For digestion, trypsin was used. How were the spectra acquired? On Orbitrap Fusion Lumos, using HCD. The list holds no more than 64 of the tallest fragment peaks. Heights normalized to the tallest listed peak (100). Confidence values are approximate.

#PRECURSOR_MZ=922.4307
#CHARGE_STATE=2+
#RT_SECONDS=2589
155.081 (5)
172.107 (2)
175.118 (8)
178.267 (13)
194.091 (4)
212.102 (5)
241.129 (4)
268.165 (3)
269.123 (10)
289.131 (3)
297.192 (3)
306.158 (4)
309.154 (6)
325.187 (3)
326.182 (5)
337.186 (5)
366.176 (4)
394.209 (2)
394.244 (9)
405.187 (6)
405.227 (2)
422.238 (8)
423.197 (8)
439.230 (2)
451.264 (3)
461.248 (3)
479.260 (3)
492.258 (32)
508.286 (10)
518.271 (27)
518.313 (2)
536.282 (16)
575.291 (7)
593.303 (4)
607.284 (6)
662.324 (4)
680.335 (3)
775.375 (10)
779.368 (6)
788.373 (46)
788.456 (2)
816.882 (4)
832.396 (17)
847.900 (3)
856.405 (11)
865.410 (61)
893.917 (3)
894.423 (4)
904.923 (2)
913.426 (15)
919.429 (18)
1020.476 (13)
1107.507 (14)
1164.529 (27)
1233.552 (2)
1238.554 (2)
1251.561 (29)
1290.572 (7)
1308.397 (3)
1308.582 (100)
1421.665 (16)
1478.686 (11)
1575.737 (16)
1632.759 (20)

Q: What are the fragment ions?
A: 155.081: internal GP, 175.118: y1, 194.091: b3-18, 212.102: b3, 241.129: a4, 268.165: internal PGL, 269.123: b4, 289.131: y2-17, 306.158: y2, 309.154: internal GPGP, 325.187: internal GPGL, 366.176: b5, 405.187: b6-18, 405.227: y3, 422.238: internal PGPGL, 423.197: b6, 479.260: internal PGPGLG, 492.258: y4, 508.286: a7, 518.271: b7-18, 536.282: b7, 575.291: b8-18, 593.303: b8, 607.284: y5, 662.324: b9-18, 680.335: b9, 775.375: y7, 779.368: y17-18(2+), 788.373: y17(2+), 816.882: y18(2+), 832.396: y8, 856.405: y19-18(2+), 865.410: y19(2+), 893.917: y20(2+), 894.423: y20(2+) 13C, 913.426: p-18(2+), 919.429: y9, 1020.476: y10, 1107.507: y11, 1164.529: y12, 1233.552: y13-18, 1251.561: y13, 1290.572: y14-18, 1308.582: y14, 1421.665: y15, 1478.686: y16, 1575.737: y17, 1632.759: y18

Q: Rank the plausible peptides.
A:
#1 GGPGPGLGSGSTSGPADSVMR (0.99)

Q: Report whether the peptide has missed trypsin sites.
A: There are none.